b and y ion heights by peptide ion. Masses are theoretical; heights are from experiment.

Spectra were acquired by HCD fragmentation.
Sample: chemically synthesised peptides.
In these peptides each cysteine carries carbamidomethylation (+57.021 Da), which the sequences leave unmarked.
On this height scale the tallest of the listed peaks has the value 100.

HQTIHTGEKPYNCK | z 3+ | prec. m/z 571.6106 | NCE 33
147.113[15] y1; 266.125[46] b2; 307.143[33] y2; 309.161[27] b5 2+; 359.685[23] b6 2+; 367.172[12] b3
388.196[8] b7 2+; 405.202[6] y6 2+; 421.186[10] y3; 452.717[13] b8 2+; 480.257[36] b4; 498.234[10] y8 2+
516.765[23] b9 2+; 548.758[31] y9 2+; 584.250[11] y4; 617.288[43] y10 2+; 673.830[10] y11 2+; 681.302[100] y5
724.354[35] y12 2+; 775.385[6] b7; 788.383[33] y13 2+; 809.397[25] y6; 904.427[10] b8; 995.461[30] y8
1032.522[7] b9; 1096.509[24] y9

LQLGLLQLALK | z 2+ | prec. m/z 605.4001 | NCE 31
147.113[12] y1; 242.150[100] b2; 260.197[7] y2; 331.234[7] y3; 355.234[15] b3; 412.255[7] b4
444.318[8] y4; 484.829[4] y9 2+; 525.340[6] b5; 572.377[9] y5; 685.461[22] y6; 798.545[5] y7
855.566[63] y8; 968.650[96] y9

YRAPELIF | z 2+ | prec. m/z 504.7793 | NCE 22
166.086[51] y1; 279.170[14] y2; 365.698[18] b6 2+; 422.240[34] b7 2+; 617.304[9] b5; 730.388[100] b6
843.472[77] b7

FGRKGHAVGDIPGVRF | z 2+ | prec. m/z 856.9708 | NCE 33
361.198[9] b3; 489.293[3] b4; 513.267[3] b10 2+; 569.809[6] b11 2+; 575.330[15] y5; 646.847[6] b13 2+
676.875[3] y13 2+; 688.414[94] y6; 696.381[3] b14 2+; 774.431[15] b15 2+; 783.437[100] y15 2+; 860.462[6] y8
959.531[6] y9; 1025.528[97] b10; 1030.568[6] y10; 1138.612[12] b11; 1167.627[6] y11; 1224.648[6] y12
1352.743[9] y13

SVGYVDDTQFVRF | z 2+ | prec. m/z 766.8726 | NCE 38
166.086[36] y1; 187.108[76] b2; 244.129[84] b3; 322.187[24] y2; 421.256[20] y3; 568.324[18] y4
696.383[11] y5; 797.430[93] y6; 912.457[65] y7; 1027.484[100] y8; 1126.553[68] y9; 1289.616[12] y10
1346.638[50] y11

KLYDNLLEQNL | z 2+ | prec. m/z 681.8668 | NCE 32
132.102[17] y1; 242.186[5] b2; 246.145[41] y2; 374.203[15] y3; 405.250[11] b3; 430.747[5] b7 2+
495.269[3] b8 2+; 503.246[5] y4; 520.277[20] b4; 616.330[8] y5; 634.320[20] b5; 747.404[100] b6
843.457[20] y7; 860.488[94] b7; 989.530[64] b8; 1117.589[34] b9; 1231.632[6] b10

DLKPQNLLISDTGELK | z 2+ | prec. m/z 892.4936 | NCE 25
147.113[4] y1; 229.118[2] b2; 260.197[9] y2; 357.213[11] b3; 446.261[3] y4; 454.266[2] b4
547.309[18] y5; 582.325[3] b5; 662.336[3] y6; 696.367[2] b6; 714.391[35] y13 2+; 749.368[15] y7
762.899[2] b14 2+; 778.438[36] y14 2+; 809.452[5] b7; 819.441[3] b15 2+; 834.980[52] y15 2+; 862.452[11] y8
922.536[5] b8; 975.536[13] y9; 1035.620[8] b9; 1088.620[5] y10; 1122.652[1] b10; 1202.663[6] y11
1237.679[10] b11; 1330.721[2] y12; 1338.726[1] b12; 1427.774[100] y13; 1524.790[11] b14; 1637.875[3] b15